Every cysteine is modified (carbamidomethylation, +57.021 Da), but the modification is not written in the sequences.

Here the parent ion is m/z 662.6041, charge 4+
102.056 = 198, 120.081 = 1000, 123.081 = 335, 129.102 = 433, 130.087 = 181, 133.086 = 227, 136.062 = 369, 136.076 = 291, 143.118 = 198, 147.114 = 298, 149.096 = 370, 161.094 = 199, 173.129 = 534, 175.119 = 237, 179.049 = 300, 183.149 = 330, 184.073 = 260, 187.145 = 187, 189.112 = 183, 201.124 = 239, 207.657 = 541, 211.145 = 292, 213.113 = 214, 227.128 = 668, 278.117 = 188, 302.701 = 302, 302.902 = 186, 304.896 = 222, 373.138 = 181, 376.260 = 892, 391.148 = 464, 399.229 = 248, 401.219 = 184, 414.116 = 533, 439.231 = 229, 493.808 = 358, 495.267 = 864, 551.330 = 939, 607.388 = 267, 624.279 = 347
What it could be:
1. STSEILLLDVAPLSLGIETAGGMMTK 60%
2. something else 40%
Ion assignments:
immonium E: 102.056
y1-H2O: 129.102
y1-NH3: 130.087
y1: 147.114
a2: 161.094
y6: 624.279

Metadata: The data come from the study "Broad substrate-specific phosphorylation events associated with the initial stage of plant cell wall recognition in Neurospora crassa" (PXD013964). Taxonomy: Neurospora crassa. Proteolytic enzyme: trypsin. Spectra were acquired on Q Exactive.